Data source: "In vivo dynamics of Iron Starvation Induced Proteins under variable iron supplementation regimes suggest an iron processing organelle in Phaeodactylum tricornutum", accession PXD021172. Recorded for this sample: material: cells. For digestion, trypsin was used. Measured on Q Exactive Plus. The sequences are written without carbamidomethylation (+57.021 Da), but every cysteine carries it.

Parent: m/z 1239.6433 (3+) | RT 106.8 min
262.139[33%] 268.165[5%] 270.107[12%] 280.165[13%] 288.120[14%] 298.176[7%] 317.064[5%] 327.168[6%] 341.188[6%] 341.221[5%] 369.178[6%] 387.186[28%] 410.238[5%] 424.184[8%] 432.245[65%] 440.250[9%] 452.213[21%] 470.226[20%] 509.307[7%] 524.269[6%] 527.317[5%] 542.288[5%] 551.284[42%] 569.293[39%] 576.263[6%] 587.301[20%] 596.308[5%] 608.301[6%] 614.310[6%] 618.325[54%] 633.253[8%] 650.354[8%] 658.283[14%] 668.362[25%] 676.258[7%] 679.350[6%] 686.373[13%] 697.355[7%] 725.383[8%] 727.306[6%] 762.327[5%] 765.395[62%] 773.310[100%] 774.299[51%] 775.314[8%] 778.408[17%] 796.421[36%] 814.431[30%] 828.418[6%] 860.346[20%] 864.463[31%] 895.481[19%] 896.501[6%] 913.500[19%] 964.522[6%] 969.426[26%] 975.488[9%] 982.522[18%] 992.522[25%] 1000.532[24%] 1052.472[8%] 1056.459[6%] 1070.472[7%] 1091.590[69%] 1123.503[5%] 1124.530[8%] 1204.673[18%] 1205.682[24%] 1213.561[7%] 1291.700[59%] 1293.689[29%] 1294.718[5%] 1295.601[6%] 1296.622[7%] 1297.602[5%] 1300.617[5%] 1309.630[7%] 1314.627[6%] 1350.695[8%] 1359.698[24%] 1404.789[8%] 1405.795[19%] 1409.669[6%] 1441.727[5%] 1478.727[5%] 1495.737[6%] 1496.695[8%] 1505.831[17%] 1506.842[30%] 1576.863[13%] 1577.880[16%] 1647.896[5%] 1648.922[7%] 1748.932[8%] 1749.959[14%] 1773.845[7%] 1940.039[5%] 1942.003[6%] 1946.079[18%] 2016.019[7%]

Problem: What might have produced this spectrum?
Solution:
* EGTVTVVGAVSPPGGDFSDPVTAATLSIVQVFWGLDK (confidence 99%)

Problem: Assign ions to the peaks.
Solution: 1091.590 (y9), 432.245 (y4), 765.395 (y6), 1291.700 (y11), 618.325 (y5), 569.293 (b6-H2O), 796.421 (b9-H2O), 262.139 (y2), 864.463 (y7), 1506.842 (y13 13C), 814.431 (b9), 387.186 (b4), 668.362 (b7-H2O), 992.522 (y8), 1205.682 (y10 13C), 1000.532 (b11), 587.301 (b6), 470.226 (b5-H2O), 913.500 (b10), 895.481 (b10-H2O), 982.522 (b11-H2O), 1204.673 (y10), 1505.831 (y13), 288.120 (b3), 280.165 (internal-PVT-H2O), 1576.863 (y14), 686.373 (b7), 270.107 (b3-H2O), 440.250 (internal-PVTAA), 975.488 (y8-NH3), 1350.695 (y26-NH3(2+)), 424.184 (internal-PPGGD), 1404.789 (y12), 725.383 (b8-H2O), 298.176 (internal-PVT), 964.522 (y18-NH3(2+)), 369.178 (b4-H2O), 1647.896 (y15), 341.221 (internal-IVQ)

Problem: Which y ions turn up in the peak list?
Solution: y2, y4, y5, y6, y7, y8, y9, y10, y11, y12, y13, y14 and y15.

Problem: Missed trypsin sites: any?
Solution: Missed sites: 0.

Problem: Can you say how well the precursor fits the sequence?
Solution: The computed m/z is 1239.6401; the error is therefore +2.6 ppm.